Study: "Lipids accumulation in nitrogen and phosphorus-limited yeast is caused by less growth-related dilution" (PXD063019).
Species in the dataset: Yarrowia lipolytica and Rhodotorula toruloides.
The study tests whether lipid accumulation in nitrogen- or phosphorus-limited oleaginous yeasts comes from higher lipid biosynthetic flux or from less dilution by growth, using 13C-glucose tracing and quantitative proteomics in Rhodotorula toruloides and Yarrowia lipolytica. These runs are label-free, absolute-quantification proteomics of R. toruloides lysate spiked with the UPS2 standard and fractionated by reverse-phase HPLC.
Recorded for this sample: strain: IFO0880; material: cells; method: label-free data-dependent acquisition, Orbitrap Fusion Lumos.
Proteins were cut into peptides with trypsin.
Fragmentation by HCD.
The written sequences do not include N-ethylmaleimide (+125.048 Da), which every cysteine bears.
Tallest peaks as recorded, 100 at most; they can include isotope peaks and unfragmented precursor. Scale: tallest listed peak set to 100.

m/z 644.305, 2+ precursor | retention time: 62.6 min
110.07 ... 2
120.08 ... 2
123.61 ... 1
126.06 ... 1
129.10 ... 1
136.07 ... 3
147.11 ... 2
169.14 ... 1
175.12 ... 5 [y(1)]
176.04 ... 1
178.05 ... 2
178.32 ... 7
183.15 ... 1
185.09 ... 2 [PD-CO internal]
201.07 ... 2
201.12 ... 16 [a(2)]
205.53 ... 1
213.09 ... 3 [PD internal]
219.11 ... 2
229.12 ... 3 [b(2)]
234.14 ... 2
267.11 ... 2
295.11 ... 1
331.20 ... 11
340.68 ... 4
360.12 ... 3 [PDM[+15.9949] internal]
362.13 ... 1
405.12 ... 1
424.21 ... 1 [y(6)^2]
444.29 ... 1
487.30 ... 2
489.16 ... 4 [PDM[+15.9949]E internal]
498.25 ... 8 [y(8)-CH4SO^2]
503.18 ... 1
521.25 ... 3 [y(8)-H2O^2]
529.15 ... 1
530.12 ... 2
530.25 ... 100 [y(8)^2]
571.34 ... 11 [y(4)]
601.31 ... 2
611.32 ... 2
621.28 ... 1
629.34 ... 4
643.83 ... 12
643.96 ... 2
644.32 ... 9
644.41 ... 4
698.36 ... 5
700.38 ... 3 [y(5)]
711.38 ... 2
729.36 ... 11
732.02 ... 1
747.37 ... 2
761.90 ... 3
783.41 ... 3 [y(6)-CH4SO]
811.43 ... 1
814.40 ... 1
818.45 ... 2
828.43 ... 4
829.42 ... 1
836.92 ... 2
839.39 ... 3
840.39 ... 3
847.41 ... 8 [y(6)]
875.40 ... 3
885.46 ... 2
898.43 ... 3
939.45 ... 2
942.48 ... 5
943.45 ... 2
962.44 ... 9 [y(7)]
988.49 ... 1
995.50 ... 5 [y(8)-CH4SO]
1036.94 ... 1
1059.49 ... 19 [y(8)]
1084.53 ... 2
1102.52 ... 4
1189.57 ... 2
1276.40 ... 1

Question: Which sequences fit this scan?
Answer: DLPDM[+15.9949]EPLWR
Estimated confidence: secure

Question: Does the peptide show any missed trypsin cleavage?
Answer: No site was missed.

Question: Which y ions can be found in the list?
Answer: y1, y4, y5, y6, y7 and y8.

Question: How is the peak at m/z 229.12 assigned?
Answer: m/z 229.12, ion b(2), the first 2 residues (DL), charge 1+.